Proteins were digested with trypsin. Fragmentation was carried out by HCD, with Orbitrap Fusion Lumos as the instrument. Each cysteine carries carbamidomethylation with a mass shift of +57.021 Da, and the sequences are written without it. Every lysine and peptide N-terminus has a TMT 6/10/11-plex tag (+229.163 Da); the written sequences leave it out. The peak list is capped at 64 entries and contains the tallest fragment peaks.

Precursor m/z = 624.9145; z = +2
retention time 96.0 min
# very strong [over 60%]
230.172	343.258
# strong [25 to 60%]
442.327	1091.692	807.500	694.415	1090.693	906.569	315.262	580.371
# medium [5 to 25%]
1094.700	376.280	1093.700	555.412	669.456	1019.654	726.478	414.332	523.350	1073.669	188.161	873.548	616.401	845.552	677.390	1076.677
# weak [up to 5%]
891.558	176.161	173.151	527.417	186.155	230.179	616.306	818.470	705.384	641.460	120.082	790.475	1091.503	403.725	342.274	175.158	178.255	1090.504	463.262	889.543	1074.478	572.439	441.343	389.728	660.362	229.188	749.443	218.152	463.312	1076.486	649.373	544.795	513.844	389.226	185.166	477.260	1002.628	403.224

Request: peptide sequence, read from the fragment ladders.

The neutral mass calculated from the precursor m/z 624.9145 and charge 2+ is 1247.814 Da.

y ladder as read from the C-terminus, with water plus a proton (19.018) as the base:
y1 376.280: +357.262 = K(+229.16)
y2 523.350: +147.070 = F
y3 580.371: +57.021 = G
y4 694.415: +114.044 = N
y5 807.500: +113.085 = L/I
y6 906.569: +99.069 = V
Mass difference, last y ion to MH+: 342.25 = L/I with the terminal +229.16

The b series goes from the N-terminus, and its starting value is a proton (1.007):
b1 343.258: +342.251 = L/I with the terminal +229.16
b2 442.327: +99.069 = V
b3 555.412: +113.085 = L/I
b4 669.456: +114.044 = N
b5 726.478: +57.022 = G
b6 873.548: +147.070 = F
Whole peptide (MH+, less water) minus the last b ion: 357.26 = K(+229.16)

Peptide matched to the spectrum: LVLNGFK, computed mass 1247.801 Da. The steps do not tell L from I, so the letters chosen there are not shown by the ladders.

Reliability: confident, 99%
Marked peaks: Imm-F 120.082, intact tag 230.172, a1 315.262, b1 343.258, y1 376.280, a2 414.332, b2 442.327, y2 523.350, a3 527.417, b3 555.412, y3 580.371, parent-NH3²⁺ 616.401, a4 641.460, b4 669.456, y4-NH3 677.390, y4 694.415, b5 726.478, y5-NH3 790.475, y5 807.500, a6 845.552, b6 873.548, y6-NH3 889.543, y6 906.569